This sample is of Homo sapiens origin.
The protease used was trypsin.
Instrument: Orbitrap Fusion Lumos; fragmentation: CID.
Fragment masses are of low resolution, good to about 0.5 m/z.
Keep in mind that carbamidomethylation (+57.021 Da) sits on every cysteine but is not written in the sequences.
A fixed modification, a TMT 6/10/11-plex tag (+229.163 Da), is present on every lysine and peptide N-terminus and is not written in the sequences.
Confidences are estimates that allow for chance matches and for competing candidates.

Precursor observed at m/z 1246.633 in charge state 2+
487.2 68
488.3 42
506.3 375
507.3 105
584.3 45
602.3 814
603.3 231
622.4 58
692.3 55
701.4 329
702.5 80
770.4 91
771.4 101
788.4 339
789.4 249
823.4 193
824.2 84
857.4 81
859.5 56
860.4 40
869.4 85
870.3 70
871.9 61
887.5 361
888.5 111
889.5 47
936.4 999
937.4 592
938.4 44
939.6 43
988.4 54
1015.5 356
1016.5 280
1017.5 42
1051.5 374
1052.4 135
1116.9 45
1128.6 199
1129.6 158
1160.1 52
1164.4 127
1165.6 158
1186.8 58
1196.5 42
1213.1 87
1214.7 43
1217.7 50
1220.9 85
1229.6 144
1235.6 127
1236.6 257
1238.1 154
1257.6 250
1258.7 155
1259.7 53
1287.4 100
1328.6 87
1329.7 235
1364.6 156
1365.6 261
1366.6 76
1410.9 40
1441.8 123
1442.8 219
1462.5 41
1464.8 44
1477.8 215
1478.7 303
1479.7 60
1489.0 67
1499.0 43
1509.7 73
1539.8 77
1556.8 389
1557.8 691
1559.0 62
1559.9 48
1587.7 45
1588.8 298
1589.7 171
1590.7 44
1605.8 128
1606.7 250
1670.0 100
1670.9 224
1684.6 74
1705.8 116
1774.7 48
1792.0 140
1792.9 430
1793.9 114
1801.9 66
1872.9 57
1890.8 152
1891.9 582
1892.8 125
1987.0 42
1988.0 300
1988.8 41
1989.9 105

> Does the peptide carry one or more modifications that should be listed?
No, nothing to report.

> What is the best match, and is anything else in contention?
QEDVSVQLEALDIMADMLSR
ID confidence: confident

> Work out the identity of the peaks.
mz,ion
936.4,y8
602.3,b3
937.4,y8 iso1
1556.8,b12
506.3,y4
1051.5,y9
887.5,b6
1015.5,b7
788.4,b5
701.4,b4
1588.8,y14-NH3
1016.5,b7 iso1
1257.6,b9
1477.8,y13
1128.6,b8
823.4,y7
1589.7,y14-NH3 iso1
1129.6,b8 iso1
1364.6,y12
1258.7,b9 iso1
1890.8,y17
1229.6,a9
1792.0,y16
1052.4,y9 iso1
1605.8,y14
1164.4,y10
1235.6,y11
1441.8,b11
888.5,b6 iso1
507.3,y4 iso1
771.4,b5-NH3
1670.0,b13
770.4,b5-H2O
1328.6,b10
869.4,b6-H2O
824.2,y7 iso1
702.5,b4 iso1
1539.8,b12-NH3
487.2,b2
1872.9,y17-H2O
859.5,a6
692.3,y6
1217.7,y11-H2O
584.3,b3-H2O
1987.0,b16